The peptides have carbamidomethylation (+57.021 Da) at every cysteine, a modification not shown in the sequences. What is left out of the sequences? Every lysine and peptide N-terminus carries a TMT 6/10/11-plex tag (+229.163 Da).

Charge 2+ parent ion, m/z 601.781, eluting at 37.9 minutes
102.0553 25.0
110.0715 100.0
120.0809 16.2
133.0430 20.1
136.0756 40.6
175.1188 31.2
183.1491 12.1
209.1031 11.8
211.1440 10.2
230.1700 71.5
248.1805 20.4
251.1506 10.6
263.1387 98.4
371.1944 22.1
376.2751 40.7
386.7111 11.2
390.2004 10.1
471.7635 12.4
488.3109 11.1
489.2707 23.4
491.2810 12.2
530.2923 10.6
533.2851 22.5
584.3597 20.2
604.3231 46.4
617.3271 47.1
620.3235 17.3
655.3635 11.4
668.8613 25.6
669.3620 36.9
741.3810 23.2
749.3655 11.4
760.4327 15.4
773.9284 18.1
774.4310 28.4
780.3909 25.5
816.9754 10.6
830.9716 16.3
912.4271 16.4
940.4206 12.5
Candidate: CVQYCPF
Match probability: 95%
Modified residues: only the fixed ones | Elemental formula: C51[13C]4H80N11[15N]O14S2 | Calculated monoisotopic mass: 1201.5463 Da | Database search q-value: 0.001 | Protein match: (Fe-S)-binding protein (DQK91_09065, A0A6P1ZGE9) | Residues: 124-130 | Measured neutral mass: 1201.547 Da | Peptide ends: one end was not made by the enzyme | Order not fixed by the main ion series: P6-F7
Fragment annotation: 120.08 [immonium F] | 133.04 [immonium C(cam)] | 136.08 [immonium Y] | 230.17 [cleaved tag] | 263.14 [y2] | 390.20 [b1] | 489.27 [b2] | 617.33 [b3] | 780.39 [b4] | 912.43 [a5] | 940.42 [b5]

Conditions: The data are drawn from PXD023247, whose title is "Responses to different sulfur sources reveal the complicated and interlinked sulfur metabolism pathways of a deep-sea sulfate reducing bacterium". The sample under study is from Oceanidesulfovibrio marinus. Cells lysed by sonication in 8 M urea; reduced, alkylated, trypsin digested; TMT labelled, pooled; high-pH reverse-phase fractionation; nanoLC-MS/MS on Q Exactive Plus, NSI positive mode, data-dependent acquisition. Recorded for this sample: run type: fraction series; strain: CS1; material: cells. The peptides result from digestion with trypsin. Acquisition: HCD on Q Exactive Plus.